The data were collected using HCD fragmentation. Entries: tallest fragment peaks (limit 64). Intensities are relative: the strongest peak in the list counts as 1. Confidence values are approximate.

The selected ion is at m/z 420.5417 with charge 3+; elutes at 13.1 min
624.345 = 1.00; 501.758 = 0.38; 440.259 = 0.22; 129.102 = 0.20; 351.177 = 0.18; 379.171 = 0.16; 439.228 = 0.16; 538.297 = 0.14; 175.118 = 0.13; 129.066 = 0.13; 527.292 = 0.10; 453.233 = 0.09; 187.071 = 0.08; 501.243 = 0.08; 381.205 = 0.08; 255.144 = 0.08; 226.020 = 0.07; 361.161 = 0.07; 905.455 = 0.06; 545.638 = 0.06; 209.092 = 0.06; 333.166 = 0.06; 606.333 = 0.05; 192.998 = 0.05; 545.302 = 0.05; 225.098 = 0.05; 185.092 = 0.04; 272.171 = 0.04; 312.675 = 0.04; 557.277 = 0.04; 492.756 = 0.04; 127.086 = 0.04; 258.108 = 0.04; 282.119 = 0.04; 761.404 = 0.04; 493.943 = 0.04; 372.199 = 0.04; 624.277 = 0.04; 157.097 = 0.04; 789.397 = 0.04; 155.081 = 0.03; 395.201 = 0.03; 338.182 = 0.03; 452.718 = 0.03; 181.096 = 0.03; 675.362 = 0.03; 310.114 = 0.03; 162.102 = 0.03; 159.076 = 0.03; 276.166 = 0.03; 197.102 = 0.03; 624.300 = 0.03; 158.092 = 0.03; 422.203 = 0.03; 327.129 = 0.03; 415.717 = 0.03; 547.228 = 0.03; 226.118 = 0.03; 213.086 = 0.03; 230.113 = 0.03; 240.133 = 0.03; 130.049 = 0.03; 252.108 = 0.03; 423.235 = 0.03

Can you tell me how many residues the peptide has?
It contains 13 residues.

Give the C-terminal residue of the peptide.
Arginine (R)

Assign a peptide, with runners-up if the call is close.
AGEPGSHPSPAPR (99%)

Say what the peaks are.
127.086 (int(PG-CO)), 129.066 (b2), 155.081 (int(PG)), 157.097 (int(PS-CO)), 158.092 (y1-NH3), 159.076 (int(GE-CO)), 175.118 (y1), 185.092 (int(PS)), 187.071 (int(GE)), 197.102 (int(SH-CO)), 225.098 (int(SH)), 230.113 (a3), 255.144 (y2-NH3), 258.108 (b3), 272.171 (y2), 282.119 (int(GSH)), 312.675 (y6^2), 372.199 (y7-H2O^2), 379.171 (int(PGSH)), 381.205 (y7^2), 415.717 (y8-H2O^2), 423.235 (y4-NH3), 440.259 (y4), 453.233 (y9^2), 492.756 (y10-H2O^2), 501.758 (y10^2), 527.292 (y5), 557.277 (y11-H2O^2), 606.333 (y6-H2O), 624.345 (y6), 761.404 (y7), 905.455 (y9)

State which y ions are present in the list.
y1, y2, y4, y5, y6, y7, y9 and y10.

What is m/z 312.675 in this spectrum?
That's y6^2 at m/z 312.675, in other words the last 6 residues (PSPAPR), charge 2+.

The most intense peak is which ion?
m/z 624.345: y6, the last 6 residues (PSPAPR), charge 1+.

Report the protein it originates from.
FERM, ARHGEF and pleckstrin domain-containing protein 1 (FARP1, Q9Y4F1), residues 419 to 431.